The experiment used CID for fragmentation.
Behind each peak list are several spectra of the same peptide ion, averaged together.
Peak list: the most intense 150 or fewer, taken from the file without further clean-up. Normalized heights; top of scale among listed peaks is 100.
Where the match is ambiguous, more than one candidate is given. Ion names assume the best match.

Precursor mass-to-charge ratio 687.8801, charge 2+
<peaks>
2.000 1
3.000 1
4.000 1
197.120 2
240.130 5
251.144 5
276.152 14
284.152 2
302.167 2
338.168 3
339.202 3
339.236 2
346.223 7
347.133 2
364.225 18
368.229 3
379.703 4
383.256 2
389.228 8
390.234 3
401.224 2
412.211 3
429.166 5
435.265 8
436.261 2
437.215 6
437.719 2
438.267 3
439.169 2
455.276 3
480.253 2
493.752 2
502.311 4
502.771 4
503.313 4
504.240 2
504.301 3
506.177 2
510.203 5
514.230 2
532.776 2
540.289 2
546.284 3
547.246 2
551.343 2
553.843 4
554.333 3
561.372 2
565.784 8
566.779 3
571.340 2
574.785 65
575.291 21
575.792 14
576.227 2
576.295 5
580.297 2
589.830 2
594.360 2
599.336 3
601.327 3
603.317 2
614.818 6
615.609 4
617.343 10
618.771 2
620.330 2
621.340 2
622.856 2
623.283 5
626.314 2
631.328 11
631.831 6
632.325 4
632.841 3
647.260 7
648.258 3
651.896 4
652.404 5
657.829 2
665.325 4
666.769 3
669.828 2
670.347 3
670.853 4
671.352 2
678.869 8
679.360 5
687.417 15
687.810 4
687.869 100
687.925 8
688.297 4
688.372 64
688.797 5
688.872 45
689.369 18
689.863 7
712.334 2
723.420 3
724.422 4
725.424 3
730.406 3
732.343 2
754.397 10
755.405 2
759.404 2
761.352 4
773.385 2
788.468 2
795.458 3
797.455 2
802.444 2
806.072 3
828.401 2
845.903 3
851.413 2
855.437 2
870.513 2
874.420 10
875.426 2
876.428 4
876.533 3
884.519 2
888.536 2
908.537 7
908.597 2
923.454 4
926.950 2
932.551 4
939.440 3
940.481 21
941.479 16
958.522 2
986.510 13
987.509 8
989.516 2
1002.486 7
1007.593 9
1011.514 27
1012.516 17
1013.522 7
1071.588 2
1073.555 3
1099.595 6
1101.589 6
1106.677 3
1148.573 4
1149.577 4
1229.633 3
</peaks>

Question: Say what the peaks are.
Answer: 276.15 y2 +EK; 389.23 y3 +L; 502.31 y4 +I; 617.34 y5 +D; 754.40 y6 +H; 940.48 y7 +W; 1011.51 y8 +A; 1148.57 y9 +H; 574.79 y9^2+; 631.33 y10^2+ +L; 364.23 b3 +LLH; 435.27 b4 +A; 379.70 b6^2+ +WH; 437.22 b7^2+ +D; 986.51 b8 +I; 493.75 b8^2+; 1099.60 b9 +L; 614.82 b10^2+ +E; 599.34 y5-18; 923.45 y7-17; 565.78 y9-18^2+; 346.22 b3-18; 603.32 b5-18; 302.17 b5-18^2+; 958.52 a8; 1071.59 a9; 678.87 prec-18^2+; 679.36 prec-17^2+; 687.87 prec^2+; 251.14 internal LH; 439.17 internal WHD; 510.20 internal AWHD; 390.23 y3 isotope; 436.26 b4 isotope; 437.72 b7^2+ isotope; 575.29 y9^2+ isotope; 575.79 y9^2+ 2nd isotope; 576.30 y9^2+ 3rd isotope; 631.83 y10^2+ isotope; 632.33 y10^2+ 2nd isotope; 688.37 prec^2+ isotope; 688.87 prec^2+ 2nd isotope; 689.37 prec^2+ 3rd isotope; 755.41 y6 isotope; 941.48 y7 isotope; 987.51 b8 isotope; 1012.52 y8 isotope; 1013.52 y8 2nd isotope; 1149.58 y9 isotope

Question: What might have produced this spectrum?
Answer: LLHAWHDILEK - near certain, 99%